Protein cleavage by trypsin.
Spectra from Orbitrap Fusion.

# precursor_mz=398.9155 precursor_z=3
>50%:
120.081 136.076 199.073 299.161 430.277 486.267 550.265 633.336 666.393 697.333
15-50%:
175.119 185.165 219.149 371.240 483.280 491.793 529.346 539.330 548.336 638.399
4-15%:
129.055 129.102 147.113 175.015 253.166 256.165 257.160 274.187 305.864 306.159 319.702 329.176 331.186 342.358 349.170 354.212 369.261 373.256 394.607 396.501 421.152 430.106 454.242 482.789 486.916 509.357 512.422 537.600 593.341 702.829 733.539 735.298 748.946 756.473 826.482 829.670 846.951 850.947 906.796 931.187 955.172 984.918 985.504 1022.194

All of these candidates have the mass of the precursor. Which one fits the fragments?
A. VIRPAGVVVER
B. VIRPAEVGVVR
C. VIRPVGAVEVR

B, VIRPAEVGVVR. The counts of b and y ions that match are 5 for A, 10 for B and 6 for C.

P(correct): 99%
Peaks accounted for: 175.119 [y1], 274.187 [y2], 373.256 [y3], 430.277 [y4], 529.346 [y5], 826.482 [y8], 491.793 [y9++], 548.336 [y10++], 369.261 [b3], 666.393 [b6], 257.160 [y2-NH3], 482.789 [y9-H2O++], 483.280 [y9-NH3++], 539.330 [y10-H2O++], 185.165 [a2], 638.399 [a6], 256.165 [int. VGV], 454.242 [int. RPAE]